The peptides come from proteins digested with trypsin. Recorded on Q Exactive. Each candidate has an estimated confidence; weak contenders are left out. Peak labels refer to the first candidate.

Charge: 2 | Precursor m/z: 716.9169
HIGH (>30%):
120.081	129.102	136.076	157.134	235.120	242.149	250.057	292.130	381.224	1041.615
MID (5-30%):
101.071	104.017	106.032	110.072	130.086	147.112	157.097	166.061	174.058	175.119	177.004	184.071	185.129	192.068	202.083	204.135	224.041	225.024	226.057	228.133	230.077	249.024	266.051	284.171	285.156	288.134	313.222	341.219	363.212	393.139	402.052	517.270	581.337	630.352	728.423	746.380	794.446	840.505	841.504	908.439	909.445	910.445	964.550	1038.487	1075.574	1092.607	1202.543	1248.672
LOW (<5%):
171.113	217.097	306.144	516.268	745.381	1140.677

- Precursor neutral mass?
  Mass (neutral) 1431.819 Da, computed as (m/z − 1.00728) × 2.

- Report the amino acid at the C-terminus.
  Lysine, symbol K.

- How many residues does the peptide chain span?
  It contains 14 residues.

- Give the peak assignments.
  381.224 is y3 | 242.149 is b3 | 129.102 is y1-H2O | 157.134 is a2 | 964.550 is y9 | 185.129 is b2 | 313.222 is a4 | 363.212 is y3-H2O | 794.446 is y7 | 110.072 is Imm-H | 147.112 is y1 | 284.171 is y2 | 341.219 is b4 | 581.337 is y5 | 1075.574 is y10-NH3 | 1092.607 is y10 | 101.071 is Imm-Q | 130.086 is y1-NH3 | 285.156 is int(GVQ)

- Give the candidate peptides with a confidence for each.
  ALGVQGINVTVPHK (99%)

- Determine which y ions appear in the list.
  y1, y2, y3, y5, y7, y9 and y10.

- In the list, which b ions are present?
  b2, b3 and b4.

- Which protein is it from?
  Shikimate dehydrogenase (NADP(+)) (aroE, P54374), residues 53 to 66.